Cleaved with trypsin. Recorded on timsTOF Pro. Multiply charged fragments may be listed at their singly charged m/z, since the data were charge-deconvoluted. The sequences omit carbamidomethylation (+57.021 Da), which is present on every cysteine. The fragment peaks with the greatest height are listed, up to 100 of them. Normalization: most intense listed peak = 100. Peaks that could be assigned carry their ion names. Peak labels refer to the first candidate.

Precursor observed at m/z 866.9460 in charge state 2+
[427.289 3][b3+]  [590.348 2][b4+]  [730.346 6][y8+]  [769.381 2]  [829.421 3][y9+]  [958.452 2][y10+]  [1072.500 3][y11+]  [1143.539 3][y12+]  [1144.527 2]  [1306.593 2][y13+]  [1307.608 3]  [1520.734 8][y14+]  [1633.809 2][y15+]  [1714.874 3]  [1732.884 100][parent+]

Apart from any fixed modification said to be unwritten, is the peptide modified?
Yes. Reportable: hydroxyisobutyrylation on K3.

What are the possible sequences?
VLK[hydroxyisobutyryl]YANEVSSHGGASK
Probability: 90%

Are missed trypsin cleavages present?
None present.

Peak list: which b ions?
b3 and b4.